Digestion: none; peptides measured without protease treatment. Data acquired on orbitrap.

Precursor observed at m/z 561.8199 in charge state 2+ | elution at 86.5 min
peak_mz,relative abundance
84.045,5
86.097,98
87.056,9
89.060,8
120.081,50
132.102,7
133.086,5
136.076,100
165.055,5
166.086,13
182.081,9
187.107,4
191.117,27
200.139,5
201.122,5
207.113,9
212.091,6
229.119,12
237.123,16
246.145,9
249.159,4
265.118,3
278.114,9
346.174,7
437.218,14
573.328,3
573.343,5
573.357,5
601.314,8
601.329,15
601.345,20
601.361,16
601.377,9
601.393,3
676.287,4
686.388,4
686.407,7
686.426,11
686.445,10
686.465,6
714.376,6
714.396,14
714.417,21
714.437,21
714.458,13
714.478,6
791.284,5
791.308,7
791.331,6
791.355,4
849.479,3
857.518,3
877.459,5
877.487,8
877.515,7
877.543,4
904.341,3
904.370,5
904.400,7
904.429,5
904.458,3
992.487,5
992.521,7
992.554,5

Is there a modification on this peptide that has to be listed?
No modifications to list.

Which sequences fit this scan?
RYPAIIYNI, 99%

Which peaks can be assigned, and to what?
86.097 immonium L/I, 87.056 immonium N, 132.102 y1+, 136.076 immonium Y, 229.119 y2-NH3+, 246.145 y2+, 601.345 b5+, 877.487 b7+

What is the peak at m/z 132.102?
That peak, m/z 132.102, is y1+: the last residue (I), charge 1+.

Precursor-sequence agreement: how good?
The calculated m/z equals 561.8189; accordingly, the error equals +1.7 ppm.

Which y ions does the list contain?
y1 and y2.